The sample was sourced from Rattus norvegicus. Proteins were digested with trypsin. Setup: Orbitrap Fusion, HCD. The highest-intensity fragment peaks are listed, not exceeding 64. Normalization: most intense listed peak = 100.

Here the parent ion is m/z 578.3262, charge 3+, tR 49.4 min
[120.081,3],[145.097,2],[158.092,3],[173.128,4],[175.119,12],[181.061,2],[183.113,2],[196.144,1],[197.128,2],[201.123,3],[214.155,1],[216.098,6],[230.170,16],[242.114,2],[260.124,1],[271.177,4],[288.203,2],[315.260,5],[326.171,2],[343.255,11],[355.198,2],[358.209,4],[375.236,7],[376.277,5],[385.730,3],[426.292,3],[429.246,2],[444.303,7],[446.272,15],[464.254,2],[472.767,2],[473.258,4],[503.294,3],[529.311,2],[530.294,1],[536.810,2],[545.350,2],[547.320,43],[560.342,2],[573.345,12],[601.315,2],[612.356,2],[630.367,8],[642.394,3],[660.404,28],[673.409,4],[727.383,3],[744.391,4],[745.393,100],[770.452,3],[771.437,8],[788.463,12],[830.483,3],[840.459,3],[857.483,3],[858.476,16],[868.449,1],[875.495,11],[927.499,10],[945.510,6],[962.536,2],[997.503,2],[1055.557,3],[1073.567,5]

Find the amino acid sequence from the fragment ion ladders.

Precursor m/z 578.3262, charge 3+, neutral mass 1731.957 Da.

From a start of water plus a proton (19.018), the y ions read from the C-terminal end:
y1 175.119: +156.101 = R
y2 288.203: +113.084 = L/I
y3 375.236: +87.033 = S
y4 446.272: +71.036 = A
y5 547.320: +101.048 = T
y6 660.404: +113.084 = L/I
y7 788.463: +128.059 = Q
y8 875.495: +87.032 = S
Mass difference, last y ion to MH+: 857.47 = residues left unassigned

b ladder, read from the N-terminal end, beginning with a proton (1.007):
b1 343.255: +342.248 = L/I with the terminal +229.16
b2 444.303: +101.048 = T
b3 573.345: +129.042 = E
b4 630.367: +57.022 = G
b5 745.393: +115.026 = D
b6 858.476: +113.083 = L/I
b7 945.510: +87.034 = S
b8 1073.567: +128.057 = Q

Result: [+229.1629]-ITEGDLSQLTASIR, 1731.957 Da (calculated). The mass differences alone cannot distinguish L from I.

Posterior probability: 99%
Peak identities:
- y1+, 175.119
- y2+, 288.203
- y3+, 375.236
- y4+, 446.272
- y5+, 547.320
- y6+, 660.404
- y7+, 788.463
- y8+, 875.495
- b1+, 343.255
- b2+, 444.303
- b3+, 573.345
- b4+, 630.367
- b5+, 745.393
- b6+, 858.476
- b7+, 945.510
- b8+, 1073.567
- y1-NH3+, 158.092
- y2-NH3+, 271.177
- y3-NH3+, 358.209
- y4-NH3+, 429.246
- y5-H2O+, 529.311
- y5-NH3+, 530.294
- y6-H2O+, 642.394
- y7-H2O+, 770.452
- y7-NH3+, 771.437
- y7-H2O++, 385.730
- y8-H2O+, 857.483
- b2-H2O+, 426.292
- b4-H2O+, 612.356
- b5-H2O+, 727.383
- b6-H2O+, 840.459
- b7-H2O+, 927.499
- b8-H2O+, 1055.557
- a1+, 315.260
- a3+, 545.350
- a6+, 830.483
- int LS-CO, 173.128
- int LS-H2O, 183.113
- int LS, 201.123
- int SQ, 216.098
- int TAS-H2O, 242.114
- int TAS, 260.124
- tag ion, 230.170